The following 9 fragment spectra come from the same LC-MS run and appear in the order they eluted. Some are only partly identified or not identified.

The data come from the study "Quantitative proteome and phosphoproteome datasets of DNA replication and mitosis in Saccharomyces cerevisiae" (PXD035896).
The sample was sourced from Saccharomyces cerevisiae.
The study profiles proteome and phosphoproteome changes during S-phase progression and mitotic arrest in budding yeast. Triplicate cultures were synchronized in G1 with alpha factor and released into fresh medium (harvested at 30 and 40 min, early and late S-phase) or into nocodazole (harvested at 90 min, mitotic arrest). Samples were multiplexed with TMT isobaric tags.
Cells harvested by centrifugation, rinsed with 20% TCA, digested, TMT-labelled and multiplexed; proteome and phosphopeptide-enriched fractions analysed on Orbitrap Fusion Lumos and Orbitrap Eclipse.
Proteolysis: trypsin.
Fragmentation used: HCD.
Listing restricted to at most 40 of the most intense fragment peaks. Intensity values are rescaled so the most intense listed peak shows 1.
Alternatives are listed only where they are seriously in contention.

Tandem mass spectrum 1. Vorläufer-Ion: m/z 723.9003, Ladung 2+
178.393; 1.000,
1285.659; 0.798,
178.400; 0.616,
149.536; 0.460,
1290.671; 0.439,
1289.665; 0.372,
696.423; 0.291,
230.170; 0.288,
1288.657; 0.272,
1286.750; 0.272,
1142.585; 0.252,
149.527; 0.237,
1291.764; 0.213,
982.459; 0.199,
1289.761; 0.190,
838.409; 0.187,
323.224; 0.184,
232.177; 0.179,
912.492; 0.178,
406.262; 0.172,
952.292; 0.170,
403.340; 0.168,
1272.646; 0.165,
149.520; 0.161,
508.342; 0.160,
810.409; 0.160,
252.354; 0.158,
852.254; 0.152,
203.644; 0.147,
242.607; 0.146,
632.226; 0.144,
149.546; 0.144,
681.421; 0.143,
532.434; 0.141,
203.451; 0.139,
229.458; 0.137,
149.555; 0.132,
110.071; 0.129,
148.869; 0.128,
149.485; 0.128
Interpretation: [TMTpro]-TEESSTGK[TMTpro]
Match probability: 80%
Assignments:
696.423 y4
838.409 b5
912.492 y6
406.262 b1
508.342 y2

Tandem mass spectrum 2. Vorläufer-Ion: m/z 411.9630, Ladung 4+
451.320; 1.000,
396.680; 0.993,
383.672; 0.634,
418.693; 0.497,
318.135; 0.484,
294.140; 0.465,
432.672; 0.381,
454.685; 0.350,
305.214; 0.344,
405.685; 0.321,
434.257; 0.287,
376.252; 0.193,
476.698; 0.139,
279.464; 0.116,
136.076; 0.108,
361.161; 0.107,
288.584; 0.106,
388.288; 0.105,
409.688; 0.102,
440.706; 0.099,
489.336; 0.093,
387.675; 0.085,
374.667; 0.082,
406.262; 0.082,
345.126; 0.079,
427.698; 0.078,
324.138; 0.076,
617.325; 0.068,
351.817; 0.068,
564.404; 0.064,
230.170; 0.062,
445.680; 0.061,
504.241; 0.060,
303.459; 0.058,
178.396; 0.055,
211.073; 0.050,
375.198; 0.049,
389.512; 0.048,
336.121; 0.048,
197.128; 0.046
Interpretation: unknown

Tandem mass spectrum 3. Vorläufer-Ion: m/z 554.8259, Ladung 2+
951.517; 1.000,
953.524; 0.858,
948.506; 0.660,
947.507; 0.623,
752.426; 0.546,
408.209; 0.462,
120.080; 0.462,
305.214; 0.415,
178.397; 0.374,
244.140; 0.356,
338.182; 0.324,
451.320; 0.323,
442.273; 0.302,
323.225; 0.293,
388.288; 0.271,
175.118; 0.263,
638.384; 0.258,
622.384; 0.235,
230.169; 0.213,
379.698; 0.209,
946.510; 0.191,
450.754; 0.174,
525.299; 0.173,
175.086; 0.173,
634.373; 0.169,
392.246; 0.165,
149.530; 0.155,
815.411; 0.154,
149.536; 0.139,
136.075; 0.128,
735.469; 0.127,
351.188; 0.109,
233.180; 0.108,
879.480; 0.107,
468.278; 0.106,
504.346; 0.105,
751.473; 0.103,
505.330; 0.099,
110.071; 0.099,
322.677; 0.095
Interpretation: unidentified

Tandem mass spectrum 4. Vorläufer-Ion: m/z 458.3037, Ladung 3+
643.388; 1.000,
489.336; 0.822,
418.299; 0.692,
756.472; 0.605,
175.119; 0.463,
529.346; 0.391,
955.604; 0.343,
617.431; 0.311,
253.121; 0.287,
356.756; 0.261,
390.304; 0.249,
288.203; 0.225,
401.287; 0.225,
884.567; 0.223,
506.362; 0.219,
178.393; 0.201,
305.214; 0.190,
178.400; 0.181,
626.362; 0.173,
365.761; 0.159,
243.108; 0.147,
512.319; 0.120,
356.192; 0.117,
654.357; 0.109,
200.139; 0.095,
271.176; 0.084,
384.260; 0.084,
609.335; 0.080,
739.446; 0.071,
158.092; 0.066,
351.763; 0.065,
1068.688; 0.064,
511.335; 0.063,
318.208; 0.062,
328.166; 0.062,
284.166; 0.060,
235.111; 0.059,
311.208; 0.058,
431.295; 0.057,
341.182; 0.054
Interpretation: unknown

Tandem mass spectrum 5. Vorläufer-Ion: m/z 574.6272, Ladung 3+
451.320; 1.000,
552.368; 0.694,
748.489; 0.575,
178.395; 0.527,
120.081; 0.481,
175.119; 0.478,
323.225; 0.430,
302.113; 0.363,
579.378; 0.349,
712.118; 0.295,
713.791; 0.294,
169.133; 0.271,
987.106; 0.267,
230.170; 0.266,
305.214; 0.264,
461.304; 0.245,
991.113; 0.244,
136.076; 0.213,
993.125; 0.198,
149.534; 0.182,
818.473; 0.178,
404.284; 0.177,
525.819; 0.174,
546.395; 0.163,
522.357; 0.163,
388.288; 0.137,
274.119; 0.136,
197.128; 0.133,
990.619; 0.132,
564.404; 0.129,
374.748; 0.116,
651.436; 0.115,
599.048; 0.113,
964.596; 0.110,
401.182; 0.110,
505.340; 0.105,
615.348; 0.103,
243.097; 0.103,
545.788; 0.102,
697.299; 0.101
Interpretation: none found

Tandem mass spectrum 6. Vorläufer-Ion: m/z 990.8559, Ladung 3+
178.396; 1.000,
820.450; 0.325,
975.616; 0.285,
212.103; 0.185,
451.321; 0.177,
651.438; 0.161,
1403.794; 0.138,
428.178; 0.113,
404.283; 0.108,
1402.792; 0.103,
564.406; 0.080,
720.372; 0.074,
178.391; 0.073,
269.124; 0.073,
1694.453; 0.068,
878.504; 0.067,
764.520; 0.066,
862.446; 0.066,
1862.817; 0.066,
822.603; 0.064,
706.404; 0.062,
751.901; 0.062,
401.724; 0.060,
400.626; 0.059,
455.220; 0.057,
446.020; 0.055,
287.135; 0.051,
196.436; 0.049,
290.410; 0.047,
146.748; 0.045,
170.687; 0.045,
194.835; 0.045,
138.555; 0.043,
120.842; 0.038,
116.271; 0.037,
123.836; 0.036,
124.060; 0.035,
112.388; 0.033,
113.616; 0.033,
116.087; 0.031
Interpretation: [TMTpro]-VSQSNPSFGQTMPNTDPNISLK[TMTpro]
Match probability: 90%
Chemical formula: C116[13C]14H210N30[15N]4O42S | Monoisotopic mass: 2969.5414 Da | Taxon: Saccharomyces cerevisiae
Assignments:
820.450 b5
975.616 y6
451.321 y1
651.438 y3
1403.794 y10 M+1
428.178 int. PNTD
404.283 b1
1402.792 y10
564.406 y2
269.124 int. GQT-H2O
764.520 y4
706.404 b4
287.135 int. GQT

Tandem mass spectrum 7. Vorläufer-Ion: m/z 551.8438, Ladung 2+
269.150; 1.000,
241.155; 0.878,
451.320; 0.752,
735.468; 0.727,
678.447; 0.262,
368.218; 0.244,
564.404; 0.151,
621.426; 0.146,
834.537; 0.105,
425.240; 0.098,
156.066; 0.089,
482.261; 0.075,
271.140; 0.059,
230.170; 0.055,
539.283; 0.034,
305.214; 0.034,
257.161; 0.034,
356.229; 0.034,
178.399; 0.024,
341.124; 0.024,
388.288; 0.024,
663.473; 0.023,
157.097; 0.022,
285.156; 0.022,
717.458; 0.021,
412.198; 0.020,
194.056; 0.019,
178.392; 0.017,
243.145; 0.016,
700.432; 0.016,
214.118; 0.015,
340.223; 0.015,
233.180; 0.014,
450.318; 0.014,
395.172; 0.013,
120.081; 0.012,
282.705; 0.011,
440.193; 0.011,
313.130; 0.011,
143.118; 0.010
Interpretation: unknown

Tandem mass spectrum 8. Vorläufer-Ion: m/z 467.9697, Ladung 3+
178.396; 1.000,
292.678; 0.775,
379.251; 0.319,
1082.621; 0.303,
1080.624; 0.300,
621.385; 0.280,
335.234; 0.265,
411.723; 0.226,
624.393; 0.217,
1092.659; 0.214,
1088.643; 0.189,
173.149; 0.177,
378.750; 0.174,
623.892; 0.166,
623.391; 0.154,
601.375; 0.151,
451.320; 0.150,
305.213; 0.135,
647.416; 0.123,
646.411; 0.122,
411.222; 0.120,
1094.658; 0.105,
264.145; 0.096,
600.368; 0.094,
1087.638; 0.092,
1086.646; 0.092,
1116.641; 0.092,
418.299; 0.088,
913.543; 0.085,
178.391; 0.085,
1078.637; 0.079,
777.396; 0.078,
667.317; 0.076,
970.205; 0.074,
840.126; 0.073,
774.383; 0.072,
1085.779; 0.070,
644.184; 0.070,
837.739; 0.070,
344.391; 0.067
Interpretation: no confident match

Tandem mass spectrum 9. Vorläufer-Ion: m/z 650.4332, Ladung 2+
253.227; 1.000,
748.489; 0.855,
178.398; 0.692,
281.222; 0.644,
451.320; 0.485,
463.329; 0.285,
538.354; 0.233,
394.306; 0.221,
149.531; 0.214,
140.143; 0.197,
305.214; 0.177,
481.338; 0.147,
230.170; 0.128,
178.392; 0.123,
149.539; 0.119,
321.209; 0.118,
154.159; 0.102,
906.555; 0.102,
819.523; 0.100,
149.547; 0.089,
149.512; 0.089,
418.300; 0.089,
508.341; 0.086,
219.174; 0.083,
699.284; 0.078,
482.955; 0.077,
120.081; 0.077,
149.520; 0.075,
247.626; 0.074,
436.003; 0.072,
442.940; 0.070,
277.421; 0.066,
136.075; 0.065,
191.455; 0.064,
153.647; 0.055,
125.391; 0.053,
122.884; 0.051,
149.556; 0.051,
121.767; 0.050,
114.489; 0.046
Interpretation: unassigned